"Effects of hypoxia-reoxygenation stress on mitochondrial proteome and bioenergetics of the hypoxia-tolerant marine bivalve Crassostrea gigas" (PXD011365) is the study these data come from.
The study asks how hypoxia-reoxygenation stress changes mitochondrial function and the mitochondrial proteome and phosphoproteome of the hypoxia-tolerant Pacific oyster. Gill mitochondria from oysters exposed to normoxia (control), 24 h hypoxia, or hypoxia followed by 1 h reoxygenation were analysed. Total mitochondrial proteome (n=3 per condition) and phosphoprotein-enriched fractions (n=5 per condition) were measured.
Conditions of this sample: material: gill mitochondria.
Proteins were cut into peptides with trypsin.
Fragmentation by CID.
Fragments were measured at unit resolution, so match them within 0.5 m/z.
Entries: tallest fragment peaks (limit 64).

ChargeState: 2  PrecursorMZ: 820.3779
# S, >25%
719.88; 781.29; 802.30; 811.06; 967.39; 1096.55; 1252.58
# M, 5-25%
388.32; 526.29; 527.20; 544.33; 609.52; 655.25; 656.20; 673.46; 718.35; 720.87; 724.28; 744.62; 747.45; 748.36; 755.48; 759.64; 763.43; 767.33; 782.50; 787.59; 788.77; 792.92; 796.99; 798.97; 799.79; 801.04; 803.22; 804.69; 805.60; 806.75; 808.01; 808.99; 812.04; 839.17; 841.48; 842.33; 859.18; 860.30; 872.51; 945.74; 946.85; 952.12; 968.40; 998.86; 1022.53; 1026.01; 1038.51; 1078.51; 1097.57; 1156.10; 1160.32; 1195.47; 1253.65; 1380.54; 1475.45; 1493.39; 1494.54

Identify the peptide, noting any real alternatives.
{"NSWGVEWGDEGYIK": 0.99}

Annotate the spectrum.
* 724.28 = y6
* 781.29 = y7
* 967.39 = y8
* 1096.55 = y9
* 1195.47 = y10
* 1252.58 = y11
* 719.88 = y12^2
* 388.32 = b3
* 544.33 = b5
* 673.46 = b6
* 859.18 = b7
* 1160.32 = b10
* 1380.54 = b12
* 1493.39 = b13
* 526.29 = b5-H2O
* 655.25 = b6-H2O
* 656.20 = b6-NH3
* 842.33 = b7-NH3
* 1475.45 = b13-H2O
* 763.43 = y13^2 or y7-H2O
* 811.06 = parent-H2O^2
* 860.30 = b7 M+1
* 968.40 = y8 M+1
* 1097.57 = y9 M+1
* 1253.65 = y11 M+1
* 1494.54 = b13 M+1

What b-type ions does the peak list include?
b3, b5, b6, b7, b10, b12 and b13.

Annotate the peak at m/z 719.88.
It is y12^2 at m/z 719.88: the last 12 residues (WGVEWGDEGYIK), charge 2+.